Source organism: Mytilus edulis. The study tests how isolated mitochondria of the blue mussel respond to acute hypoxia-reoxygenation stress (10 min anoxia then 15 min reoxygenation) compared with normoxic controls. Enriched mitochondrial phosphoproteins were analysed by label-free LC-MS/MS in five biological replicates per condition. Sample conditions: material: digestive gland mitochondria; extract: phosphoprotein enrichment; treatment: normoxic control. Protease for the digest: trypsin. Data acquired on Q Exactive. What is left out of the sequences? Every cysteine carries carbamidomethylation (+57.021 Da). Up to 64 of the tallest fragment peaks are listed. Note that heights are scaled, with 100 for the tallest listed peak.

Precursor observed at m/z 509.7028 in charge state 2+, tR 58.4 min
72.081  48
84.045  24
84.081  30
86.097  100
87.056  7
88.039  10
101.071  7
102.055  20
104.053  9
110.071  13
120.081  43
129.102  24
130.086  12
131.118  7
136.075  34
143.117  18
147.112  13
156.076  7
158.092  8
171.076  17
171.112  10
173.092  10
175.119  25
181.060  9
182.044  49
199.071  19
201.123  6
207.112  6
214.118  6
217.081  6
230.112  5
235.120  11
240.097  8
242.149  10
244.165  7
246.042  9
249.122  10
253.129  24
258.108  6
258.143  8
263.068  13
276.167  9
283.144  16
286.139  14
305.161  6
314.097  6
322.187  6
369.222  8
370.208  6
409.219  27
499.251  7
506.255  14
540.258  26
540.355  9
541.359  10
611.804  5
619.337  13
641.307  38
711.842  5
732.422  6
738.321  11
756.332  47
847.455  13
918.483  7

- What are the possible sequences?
  DM[Oxidation]DTMSFR (prob. 99%)

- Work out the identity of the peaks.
  175.119: y1
322.187: y2
409.219: y3
540.258: y4
641.307: y5
756.332: y6
263.068: b2
158.092: y1-NH3
305.161: y2-NH3
738.321: y6-H2O
199.071: b2-CH4SO
314.097: b3-CH4SO
88.039: a1
104.053: imm M
120.081: imm F

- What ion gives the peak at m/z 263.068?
  m/z: 263.068 | Ion: b2 | Description: the first 2 residues (DM), charge 1+

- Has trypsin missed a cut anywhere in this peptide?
  No.

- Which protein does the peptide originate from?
  methylmalonate-semialdehyde dehydrogenase (CoA acylating) (MEDL_13616, A0A8S3QX71), residues 150 to 157 (other genes whose proteins hold it: 1).